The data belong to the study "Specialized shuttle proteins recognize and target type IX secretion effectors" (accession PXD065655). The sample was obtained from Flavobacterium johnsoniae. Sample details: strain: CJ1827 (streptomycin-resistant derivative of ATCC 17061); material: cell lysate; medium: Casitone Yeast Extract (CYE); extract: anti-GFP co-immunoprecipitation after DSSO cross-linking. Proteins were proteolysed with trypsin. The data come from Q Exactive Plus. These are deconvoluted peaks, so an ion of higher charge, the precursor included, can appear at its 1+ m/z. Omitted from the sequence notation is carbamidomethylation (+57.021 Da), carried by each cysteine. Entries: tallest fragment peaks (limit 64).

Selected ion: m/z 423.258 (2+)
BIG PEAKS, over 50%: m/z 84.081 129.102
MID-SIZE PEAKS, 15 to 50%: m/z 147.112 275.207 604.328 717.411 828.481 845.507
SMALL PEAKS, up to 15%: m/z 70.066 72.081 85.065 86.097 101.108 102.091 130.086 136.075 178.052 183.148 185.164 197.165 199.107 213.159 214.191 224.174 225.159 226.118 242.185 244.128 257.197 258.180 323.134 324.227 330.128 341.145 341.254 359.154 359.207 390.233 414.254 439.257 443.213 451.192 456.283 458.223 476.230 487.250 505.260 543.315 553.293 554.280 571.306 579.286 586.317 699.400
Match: KIVDDKK (confidence 99%)
Elemental formula: C37H68N10O12
Order not fixed by the main ion series: none
Assignments: y1-H2O = 129.102, immonium K-NH3 = 84.081, y5 = 604.328, y2 = 275.207, y6 = 717.411, precursor = 845.507, y1 = 147.112, b5 = 571.306, y3 = 390.233, y1-NH3 = 130.086, a1 = 101.108, y4-H2O^2+ = 244.128, b6 = 699.400, y4 = 505.260, b5-NH3 = 554.280, immonium L/I = 86.097, b2 = 242.185, b4 = 456.283, b2-NH3 = 225.159, y5-H2O = 586.317, y2-H2O = 257.197, precursor-H2O^2+ = 414.254, int IVDD = 443.213, int VDDK = 458.223, int DDK = 359.154, immonium V = 72.081, int IV-CO = 185.164, b2-H2O = 224.174, int VDD = 330.128, int IV = 213.159, y4-H2O = 487.250, a2 = 214.191, y6^2+ = 359.207, b3-NH3 = 324.227, a5 = 543.315, b5-H2O = 553.293, b3 = 341.254, b4-NH3 = 439.257, y2-NH3 = 258.180